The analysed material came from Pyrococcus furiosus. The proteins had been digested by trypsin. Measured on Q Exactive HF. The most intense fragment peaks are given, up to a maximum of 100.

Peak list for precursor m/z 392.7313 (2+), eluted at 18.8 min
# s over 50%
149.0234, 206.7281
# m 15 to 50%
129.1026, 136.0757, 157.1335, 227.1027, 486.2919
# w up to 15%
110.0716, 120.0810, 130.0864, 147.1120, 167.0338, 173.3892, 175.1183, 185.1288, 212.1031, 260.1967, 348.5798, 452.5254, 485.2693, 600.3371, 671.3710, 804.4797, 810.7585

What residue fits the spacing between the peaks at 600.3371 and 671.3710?
It works out to 71.0339, which fits alanine (A) (residue mass 71.0371).

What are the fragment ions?
147.1120 y1; 260.1967 y2; 486.2919 y4; 600.3371 y5; 671.3710 y6; 185.1288 b2; 129.1026 y1-H2O; 130.0864 y1-NH3; 157.1335 a2

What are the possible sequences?
- LANPELK, 0.99

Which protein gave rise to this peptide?
2-oxoglutarate synthase (PFDSM3638_08910, A0A5C0XU14), residues 87 to 93.

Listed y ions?
y1, y2, y4, y5 and y6.

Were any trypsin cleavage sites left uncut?
None.

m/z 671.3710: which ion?
That's y6 at m/z 671.3710, in other words the last 6 residues (ANPELK), charge 1+.